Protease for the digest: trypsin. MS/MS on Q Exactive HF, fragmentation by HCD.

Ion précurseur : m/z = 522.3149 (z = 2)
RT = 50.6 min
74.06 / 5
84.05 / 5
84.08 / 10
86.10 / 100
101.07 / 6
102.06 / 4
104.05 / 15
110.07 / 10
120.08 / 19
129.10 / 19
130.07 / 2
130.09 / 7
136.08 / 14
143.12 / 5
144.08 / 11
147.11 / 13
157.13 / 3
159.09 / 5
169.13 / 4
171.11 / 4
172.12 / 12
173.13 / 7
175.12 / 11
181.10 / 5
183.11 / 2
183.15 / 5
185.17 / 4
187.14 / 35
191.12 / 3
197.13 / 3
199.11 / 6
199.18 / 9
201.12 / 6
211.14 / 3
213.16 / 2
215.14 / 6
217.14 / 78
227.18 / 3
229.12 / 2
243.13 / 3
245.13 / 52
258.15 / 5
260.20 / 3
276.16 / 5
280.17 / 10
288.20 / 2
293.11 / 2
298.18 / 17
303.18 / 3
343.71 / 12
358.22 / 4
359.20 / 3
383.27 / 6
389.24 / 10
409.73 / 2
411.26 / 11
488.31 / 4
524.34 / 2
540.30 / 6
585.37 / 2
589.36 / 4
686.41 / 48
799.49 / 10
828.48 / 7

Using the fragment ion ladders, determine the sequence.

The precursor ion at m/z 522.3149 carries charge 2+, so its neutral mass is 1042.615 Da.

y series (read from the C-terminus; start 19.018, water plus a proton):
y1 147.11: +128.09 = K
y2 276.16: +129.05 = E
y3 389.24: +113.08 = L/I
y4 488.31: +99.07 = V
y5 589.36: +101.05 = T
y6 686.41: +97.05 = P
y7 799.49: +113.08 = L/I
What is left from the last y ion to MH+: 244.13 = maybe F + P, or L/I + M; order not shown

Series: b; read from: N-terminus; start: a proton (1.007):
b2 245.13: +244.12 = maybe F + P, or L/I + M; order not shown
b3 358.22: +113.09 = L/I

Result: {244.12}LPTVLEK, incomplete where a mass is shown. Any L could be I.

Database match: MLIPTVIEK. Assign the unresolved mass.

Gap 244.12 -> ML (244.125)
Whole peptide: calculated 1042.610 Da, measured 1042.615.

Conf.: 99%
Peak assignments: imm T (74.06) | imm E-H2O (84.05) | imm K-NH3 (84.08) | imm L/I (86.10) | imm E (102.06) | imm M (104.05) | y_1-H2O (129.10) | y_1-NH3 (130.09) | y_1 (147.11) | PT-CO internal (171.11) | TV-CO internal (173.13) | PT-H2O internal (181.10) | TV-H2O internal (183.11) | IP-CO internal (183.15) | VI-CO internal (185.17) | PT internal (199.11) | LI-CO internal (199.18) | TV internal (201.12) | IP internal (211.14) | VI internal (213.16) | IE-CO internal (215.14) | a_2 (217.14) | LI internal (227.18) | IE internal (243.13) | b_2 (245.13) | y_2-H2O (258.15) | y_2 (276.16) | PTV-H2O internal (280.17) | PTV internal (298.18) | y_6^2 (343.71) | b_3 (358.22) | y_3 (389.24) | IPTV internal (411.26) | y_4 (488.31) | PTVIE internal (540.30) | y_5 (589.36) | y_6 (686.41) | y_7 (799.49)